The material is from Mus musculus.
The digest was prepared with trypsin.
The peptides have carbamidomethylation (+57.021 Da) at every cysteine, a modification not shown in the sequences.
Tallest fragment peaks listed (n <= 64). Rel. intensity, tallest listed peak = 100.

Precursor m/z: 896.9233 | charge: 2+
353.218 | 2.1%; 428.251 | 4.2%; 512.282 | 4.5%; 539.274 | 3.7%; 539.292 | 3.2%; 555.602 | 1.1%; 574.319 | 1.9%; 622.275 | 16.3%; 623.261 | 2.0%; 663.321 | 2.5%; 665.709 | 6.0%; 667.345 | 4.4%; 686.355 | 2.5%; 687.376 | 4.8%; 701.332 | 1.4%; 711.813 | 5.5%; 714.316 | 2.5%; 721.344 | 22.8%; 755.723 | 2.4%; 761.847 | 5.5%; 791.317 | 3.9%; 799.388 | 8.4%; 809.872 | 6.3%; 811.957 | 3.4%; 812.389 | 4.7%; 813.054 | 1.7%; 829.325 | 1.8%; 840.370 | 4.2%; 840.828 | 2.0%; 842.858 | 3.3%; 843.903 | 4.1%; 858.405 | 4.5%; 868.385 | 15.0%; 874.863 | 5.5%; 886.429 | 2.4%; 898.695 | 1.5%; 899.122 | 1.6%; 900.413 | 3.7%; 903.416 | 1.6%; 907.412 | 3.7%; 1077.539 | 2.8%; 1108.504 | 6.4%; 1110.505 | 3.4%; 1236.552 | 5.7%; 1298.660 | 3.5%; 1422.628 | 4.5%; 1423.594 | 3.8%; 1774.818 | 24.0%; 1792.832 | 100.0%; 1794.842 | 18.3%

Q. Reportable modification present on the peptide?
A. Modifications to report: none.

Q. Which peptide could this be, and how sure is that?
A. LGTVGEQNSWVWTCR [confident, 99%]

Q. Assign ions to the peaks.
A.
622.275 → y4
721.344 → y5
907.412 → y6
1108.504 → y8
1236.552 → y9
1422.628 → y11
711.813 → y11 2+
840.370 → y14 2+
428.251 → b5
799.388 → b8
886.429 → b9
353.218 → b4-H2O
539.274 → b6-H2O
667.345 → b7-H2O
1792.832 → precursor

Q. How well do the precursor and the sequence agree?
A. The error is -2.3 ppm, given a calculated m/z of 896.9254.

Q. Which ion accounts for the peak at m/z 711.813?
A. Ion y11 2+ is the peak at m/z 711.813: the last 11 residues (GEQNSWVWTCR), charge 2+.

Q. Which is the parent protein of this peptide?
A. Intraflagellar transport protein 122 homolog (Ift122, Q6NWV3), residues 255 to 269.

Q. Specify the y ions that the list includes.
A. y4, y5, y6, y8, y9, y11 and y14.